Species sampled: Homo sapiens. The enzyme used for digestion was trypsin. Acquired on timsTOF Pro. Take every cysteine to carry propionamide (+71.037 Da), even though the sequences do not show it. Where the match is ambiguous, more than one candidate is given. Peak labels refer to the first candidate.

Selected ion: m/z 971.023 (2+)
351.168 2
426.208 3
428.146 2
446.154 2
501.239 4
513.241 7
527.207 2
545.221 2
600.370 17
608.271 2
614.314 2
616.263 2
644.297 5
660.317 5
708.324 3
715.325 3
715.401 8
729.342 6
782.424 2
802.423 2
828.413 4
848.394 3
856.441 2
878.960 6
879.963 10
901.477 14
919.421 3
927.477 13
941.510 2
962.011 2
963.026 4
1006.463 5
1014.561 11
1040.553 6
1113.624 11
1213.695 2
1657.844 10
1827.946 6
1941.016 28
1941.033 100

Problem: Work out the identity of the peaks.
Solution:
* 600.370 = y5
* 614.314 = b7
* 715.401 = y6
* 729.342 = b8
* 828.413 = b9
* 878.960 = y16^2
* 901.477 = y7
* 927.477 = b10
* 962.011 = parent-18^2
* 1014.561 = y8
* 1040.553 = b11
* 1113.624 = y9
* 1657.844 = y15
* 1827.946 = y17
* 1941.033 = parent

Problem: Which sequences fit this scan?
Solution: IAVGSDADVVIWDPDKLK
How sure: 0.99
Not ruled out: none found